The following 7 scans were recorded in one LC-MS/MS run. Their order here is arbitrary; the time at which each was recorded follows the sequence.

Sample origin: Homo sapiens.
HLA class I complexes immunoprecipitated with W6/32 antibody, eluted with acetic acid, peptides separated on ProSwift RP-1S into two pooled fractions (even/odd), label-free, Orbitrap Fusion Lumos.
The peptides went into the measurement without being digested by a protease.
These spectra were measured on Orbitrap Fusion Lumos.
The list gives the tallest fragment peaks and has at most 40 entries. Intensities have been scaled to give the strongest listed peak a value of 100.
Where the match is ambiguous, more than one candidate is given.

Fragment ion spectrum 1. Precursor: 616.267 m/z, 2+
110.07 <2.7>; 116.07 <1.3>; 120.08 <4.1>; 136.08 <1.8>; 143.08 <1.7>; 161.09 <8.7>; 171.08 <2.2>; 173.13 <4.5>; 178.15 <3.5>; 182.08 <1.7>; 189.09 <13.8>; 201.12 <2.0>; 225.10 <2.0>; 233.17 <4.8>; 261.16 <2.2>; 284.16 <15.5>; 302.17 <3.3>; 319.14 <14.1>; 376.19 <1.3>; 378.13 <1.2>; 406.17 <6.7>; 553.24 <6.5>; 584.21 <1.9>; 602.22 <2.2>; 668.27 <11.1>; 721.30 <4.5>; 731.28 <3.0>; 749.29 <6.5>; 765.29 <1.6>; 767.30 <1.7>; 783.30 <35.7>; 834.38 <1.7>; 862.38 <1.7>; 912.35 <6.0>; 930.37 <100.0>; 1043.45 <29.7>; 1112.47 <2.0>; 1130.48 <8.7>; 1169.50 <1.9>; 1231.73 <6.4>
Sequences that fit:
- TSIFDDFSHY [very strong, 99%]
Peak labels:
- 110.07: Imm-H
- 120.08: Imm-F
- 136.08: Imm-Y
- 161.09: a2
- 171.08: b2-H2O
- 173.13: internal SI-CO
- 182.08: y1
- 189.09: b2
- 201.12: internal SI
- 225.10: internal SH
- 233.17: internal IF-CO
- 261.16: internal IF
- 284.16: b3-H2O
- 302.17: b3
- 319.14: y2
- 376.19: internal IFD
- 378.13: internal FDD
- 406.17: y3
- 553.24: y4
- 668.27: y5
- 765.29: y6-H2O
- 783.30: y6
- 912.35: y7-H2O
- 930.37: y7
- 1043.45: y8
- 1112.47: y9-H2O
- 1130.48: y9
Eluted at 79.1 min

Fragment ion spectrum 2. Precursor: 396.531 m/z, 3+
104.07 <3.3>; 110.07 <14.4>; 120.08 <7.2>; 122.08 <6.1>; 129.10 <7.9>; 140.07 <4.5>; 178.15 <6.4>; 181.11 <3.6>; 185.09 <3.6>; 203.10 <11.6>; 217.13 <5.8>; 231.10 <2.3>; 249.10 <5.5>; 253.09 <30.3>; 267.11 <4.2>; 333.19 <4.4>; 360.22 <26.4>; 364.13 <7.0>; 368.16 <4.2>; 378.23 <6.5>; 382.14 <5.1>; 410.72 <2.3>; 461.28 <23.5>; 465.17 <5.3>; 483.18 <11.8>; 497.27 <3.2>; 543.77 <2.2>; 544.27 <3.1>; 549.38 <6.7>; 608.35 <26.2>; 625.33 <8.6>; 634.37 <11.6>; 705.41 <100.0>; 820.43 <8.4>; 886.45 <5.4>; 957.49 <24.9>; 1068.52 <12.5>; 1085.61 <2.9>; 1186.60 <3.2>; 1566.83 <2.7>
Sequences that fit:
- TEHDPFKRSA [very strong, 99%]
Peak labels:
- 110.07: Imm-H
- 120.08: Imm-F
- 203.10: a2
- 231.10: b2
- 249.10: internal EH-H2O
- 253.09: internal HD
- 267.11: internal EH
- 333.19: y3
- 364.13: internal EHD-H2O
- 368.16: b3
- 382.14: internal EHD
- 410.72: y7++
- 461.28: y4
- 465.17: b4-H2O
- 483.18: b4
- 543.77: y9++
- 608.35: y5
- 705.41: y6
- 820.43: y7
- 957.49: y8
- 1068.52: y9-H2O
Eluted at 27.1 min

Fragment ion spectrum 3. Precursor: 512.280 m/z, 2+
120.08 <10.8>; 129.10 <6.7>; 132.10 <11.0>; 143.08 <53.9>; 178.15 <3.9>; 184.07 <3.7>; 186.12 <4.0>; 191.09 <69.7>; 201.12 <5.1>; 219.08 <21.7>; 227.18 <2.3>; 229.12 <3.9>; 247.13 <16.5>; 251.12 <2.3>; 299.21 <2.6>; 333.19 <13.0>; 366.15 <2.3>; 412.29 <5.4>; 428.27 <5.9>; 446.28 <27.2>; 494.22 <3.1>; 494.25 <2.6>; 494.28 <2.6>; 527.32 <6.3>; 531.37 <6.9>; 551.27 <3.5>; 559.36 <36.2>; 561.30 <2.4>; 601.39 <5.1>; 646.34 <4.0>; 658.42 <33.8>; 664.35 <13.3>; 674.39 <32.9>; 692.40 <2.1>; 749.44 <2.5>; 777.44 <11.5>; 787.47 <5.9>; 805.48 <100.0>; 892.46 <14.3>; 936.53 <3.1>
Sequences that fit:
- SMFGKLIDL [very strong, 99%]
Peak labels:
- 120.08: Imm-F
- 132.10: y1
- 186.12: internal GK
- 191.09: a2
- 219.08: b2
- 227.18: internal LI
- 229.12: y2-H2O
- 247.13: y2
- 299.21: internal GKL
- 333.19: internal FGK
- 366.15: b3
- 412.29: internal GKLI
- 446.28: internal FGKL
- 551.27: b5
- 601.39: y5
- 646.34: b6-H2O
- 658.42: y6
- 664.35: b6
- 749.44: a7
- 777.44: b7
- 787.47: y7-H2O
- 805.48: y7
- 892.46: b8
- 936.53: y8
Eluted at 79.4 min

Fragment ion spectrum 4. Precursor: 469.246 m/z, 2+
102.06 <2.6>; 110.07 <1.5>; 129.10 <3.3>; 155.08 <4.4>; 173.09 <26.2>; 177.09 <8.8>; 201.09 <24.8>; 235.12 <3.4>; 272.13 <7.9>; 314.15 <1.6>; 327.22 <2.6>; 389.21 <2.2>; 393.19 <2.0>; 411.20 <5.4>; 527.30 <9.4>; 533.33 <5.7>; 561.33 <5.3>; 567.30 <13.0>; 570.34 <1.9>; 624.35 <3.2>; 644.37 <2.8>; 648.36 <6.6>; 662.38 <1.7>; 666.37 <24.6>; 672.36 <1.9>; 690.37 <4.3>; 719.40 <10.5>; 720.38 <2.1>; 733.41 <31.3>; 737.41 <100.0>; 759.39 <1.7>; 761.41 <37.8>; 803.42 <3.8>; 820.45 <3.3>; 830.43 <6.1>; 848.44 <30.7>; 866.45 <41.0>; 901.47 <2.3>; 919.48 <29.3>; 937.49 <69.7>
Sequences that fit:
- AEAVRPHSA [very strong, 99%]
Peak labels:
- 102.06: Imm-E
- 110.07: Imm-H
- 173.09: a2
- 177.09: y2
- 201.09: b2
- 235.12: internal PH
- 272.13: b3
- 314.15: y3
- 327.22: internal AVR
- 393.19: y4-H2O
- 411.20: y4
- 527.30: b5
- 567.30: y5
- 624.35: b6
- 648.36: y6-H2O
- 666.37: y6
- 719.40: y7-H2O
- 720.38: y7-NH3
- 733.41: a7
- 737.41: y7
- 761.41: b7
- 820.45: a8
- 830.43: b8-H2O
- 848.44: b8
- 866.45: y8
- 937.49: prec
Eluted at 21.5 min

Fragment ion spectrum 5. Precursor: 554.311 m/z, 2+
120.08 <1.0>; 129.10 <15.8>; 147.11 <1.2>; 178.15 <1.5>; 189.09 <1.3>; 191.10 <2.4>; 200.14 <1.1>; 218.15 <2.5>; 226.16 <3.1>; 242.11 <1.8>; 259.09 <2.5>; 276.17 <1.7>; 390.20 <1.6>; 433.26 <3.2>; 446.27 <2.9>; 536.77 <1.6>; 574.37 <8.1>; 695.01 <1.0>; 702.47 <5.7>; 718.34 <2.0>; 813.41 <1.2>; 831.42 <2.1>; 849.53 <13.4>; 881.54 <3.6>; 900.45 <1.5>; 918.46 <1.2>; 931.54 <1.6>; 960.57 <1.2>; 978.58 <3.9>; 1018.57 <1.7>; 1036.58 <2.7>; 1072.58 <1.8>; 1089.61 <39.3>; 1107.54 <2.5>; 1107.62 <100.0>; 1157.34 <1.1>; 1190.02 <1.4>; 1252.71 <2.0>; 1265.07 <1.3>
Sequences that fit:
- EEFKKIRSA [very strong, 99%]
Peak labels:
- 120.08: Imm-F
- 259.09: b2
- 446.27: y4
- 574.37: y5
- 702.47: y6
- 849.53: y7
- 931.54: b7
- 960.57: y8-H2O
- 978.58: y8
- 1018.57: b8
- 1107.62: prec
Eluted at 27.1 min

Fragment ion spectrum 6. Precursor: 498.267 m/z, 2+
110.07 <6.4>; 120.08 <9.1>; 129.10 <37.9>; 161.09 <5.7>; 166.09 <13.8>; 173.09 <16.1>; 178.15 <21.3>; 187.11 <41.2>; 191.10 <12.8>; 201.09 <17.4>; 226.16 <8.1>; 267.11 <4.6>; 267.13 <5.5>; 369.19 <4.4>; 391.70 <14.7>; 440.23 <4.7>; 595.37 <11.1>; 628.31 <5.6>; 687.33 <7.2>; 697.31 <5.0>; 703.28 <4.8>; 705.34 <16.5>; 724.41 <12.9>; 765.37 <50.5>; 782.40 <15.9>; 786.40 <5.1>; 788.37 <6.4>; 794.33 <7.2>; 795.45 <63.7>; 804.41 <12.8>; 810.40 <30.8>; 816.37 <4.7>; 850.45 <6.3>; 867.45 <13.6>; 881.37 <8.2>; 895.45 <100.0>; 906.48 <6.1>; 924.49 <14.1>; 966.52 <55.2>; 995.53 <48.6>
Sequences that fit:
- AEAEARHLV [very strong, 99%]
Peak labels:
- 110.07: Imm-H
- 173.09: a2
- 201.09: b2
- 595.37: y5
- 628.31: b6
- 724.41: y6
- 765.37: b7
- 795.45: y7
- 906.48: y8-H2O
- 924.49: y8
- 995.53: prec
Eluted at 29.0 min

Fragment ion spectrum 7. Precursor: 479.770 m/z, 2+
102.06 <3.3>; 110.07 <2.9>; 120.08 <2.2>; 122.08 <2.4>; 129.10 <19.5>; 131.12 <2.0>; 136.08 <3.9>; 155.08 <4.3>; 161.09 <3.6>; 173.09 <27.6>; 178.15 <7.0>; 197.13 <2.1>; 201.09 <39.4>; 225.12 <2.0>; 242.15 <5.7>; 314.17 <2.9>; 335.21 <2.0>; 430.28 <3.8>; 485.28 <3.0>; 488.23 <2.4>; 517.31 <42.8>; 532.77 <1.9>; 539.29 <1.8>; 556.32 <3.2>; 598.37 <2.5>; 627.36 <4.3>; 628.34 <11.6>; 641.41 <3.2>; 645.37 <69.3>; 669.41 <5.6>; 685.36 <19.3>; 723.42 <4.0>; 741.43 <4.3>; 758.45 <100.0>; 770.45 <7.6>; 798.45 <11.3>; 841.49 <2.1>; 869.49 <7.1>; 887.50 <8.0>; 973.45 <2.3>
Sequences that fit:
- AELQSRLAA [very strong, 99%]
Peak labels:
- 102.06: Imm-E
- 161.09: y2
- 173.09: a2
- 201.09: b2
- 242.15: internal LQ
- 314.17: b3
- 430.28: y4
- 485.28: internal LQSR
- 517.31: y5
- 627.36: y6-H2O
- 628.34: y6-NH3
- 645.37: y6
- 685.36: b6
- 741.43: y7-NH3
- 758.45: y7
- 770.45: a7
- 798.45: b7
- 841.49: a8
- 869.49: b8
- 887.50: y8
Eluted at 39.2 min